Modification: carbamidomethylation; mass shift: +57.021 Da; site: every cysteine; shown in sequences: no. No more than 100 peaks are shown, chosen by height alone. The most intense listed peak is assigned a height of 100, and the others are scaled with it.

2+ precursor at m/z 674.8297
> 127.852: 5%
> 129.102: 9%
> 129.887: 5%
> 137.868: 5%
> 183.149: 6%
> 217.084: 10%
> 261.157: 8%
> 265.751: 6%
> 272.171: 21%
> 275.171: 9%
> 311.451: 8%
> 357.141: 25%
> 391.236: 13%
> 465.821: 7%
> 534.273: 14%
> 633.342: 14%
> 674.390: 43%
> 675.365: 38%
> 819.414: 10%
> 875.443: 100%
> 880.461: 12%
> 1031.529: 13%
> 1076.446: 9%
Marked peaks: 129.102: y(1)-H2O | 217.084: b(2) | 275.171: y(2) | 357.141: b(4)-H2O | 534.273: y(4) | 633.342: y(5) | 875.443: y(8) | 1031.529: y(10)
Peptide: DTTGVGNAVMQQK
P(correct): 99%
Calculated monoisotopic mass: 1347.6453 Da
Precursor error: -0.3 ppm
Share of listed intensity explained: 50%
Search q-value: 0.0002
Species: Trichoplusia ni
Measured neutral mass: 1347.645 Da
Order not fixed by the main ion series: D1-T2, G4-V5, G6-A8, M10-Q11, Q12-K13

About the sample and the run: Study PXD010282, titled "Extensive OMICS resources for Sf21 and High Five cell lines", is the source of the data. Species in the dataset: Spodoptera frugiperda and Trichoplusia ni. Sample conditions: strain: High Five; material: cells; extract: tryptic peptides, high pH reversed-phase prefractionated; method: MaxQuant Andromeda peak list, HCD FTMS. Enzymatic digestion was performed using trypsin. Charge deconvolution was applied to those fragments whose charge was readable.